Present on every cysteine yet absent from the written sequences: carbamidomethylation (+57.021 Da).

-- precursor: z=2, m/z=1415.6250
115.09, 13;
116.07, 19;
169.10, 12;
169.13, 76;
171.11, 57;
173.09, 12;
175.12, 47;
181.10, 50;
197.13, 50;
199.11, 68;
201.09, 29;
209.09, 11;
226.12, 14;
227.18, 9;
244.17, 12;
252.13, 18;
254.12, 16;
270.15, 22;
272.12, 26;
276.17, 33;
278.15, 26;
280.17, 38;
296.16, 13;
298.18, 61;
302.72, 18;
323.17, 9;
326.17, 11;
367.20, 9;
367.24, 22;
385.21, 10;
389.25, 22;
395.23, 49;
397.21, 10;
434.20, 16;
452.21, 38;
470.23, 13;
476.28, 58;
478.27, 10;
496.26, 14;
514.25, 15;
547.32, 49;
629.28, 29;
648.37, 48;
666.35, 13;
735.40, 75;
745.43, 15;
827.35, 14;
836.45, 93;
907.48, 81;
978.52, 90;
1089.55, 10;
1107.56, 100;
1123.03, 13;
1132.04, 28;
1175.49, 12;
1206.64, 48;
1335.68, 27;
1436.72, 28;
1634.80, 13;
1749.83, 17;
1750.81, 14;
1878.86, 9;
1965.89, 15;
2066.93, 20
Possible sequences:
* EAAPTPVTSEDS[Phospho]ETEVEAATSTASLTR, 95%
Mods: phosphorylation on S12
Molecular formula: C112H185N30O53P
Calculated monoisotopic mass: 2829.2441 Da
Matched intensity: 85%
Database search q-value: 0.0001
Protein: ER membrane protein (pkr1, Q7SE67)
Protein's organism: Neurospora crassa
Measured neutral mass: 2829.235 Da
What each peak is: int(AP) = 169.10, int(PV-CO) = 169.13, int(PT-CO) = 171.11, a2 = 173.09, y1 = 175.12, int(PT-H2O) = 181.10, int(PV) = 197.13, int(PT) = 199.11, b2 = 201.09, int(APT-H2O) = 252.13, b3-H2O = 254.12, int(APT) = 270.15, b3 = 272.12, y2 = 276.17, int(PTP-H2O) = 278.15, int(TPV-H2O) = 280.17, int(PTP) = 296.16, int(TPV) = 298.18, int(PVTS) = 385.21, y3 = 389.25, int(PTPV) = 395.23, b5-H2O = 452.21, b5 = 470.23, y4 = 476.28, int(PVTSE) = 514.25, y5 = 547.32, int(PVTSED) = 629.28, y6 = 648.37, b7 = 666.35, y7 = 735.40, y8 = 836.45, y9 = 907.48, y10 = 978.52, y11-H2O = 1089.55, y11 = 1107.56, y22-H3PO4²⁺ = 1132.04, y12 = 1206.64, y13 = 1335.68, y14 = 1436.72, y16-H3PO4 = 1634.80, y18-H3PO4 = 1878.86, y19-H3PO4 = 1965.89, y20-H3PO4 = 2066.93

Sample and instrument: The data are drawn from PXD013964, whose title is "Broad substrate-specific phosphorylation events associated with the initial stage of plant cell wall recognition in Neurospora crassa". Sample origin: Neurospora crassa. Cleaved with trypsin. Instrument of acquisition: Q Exactive.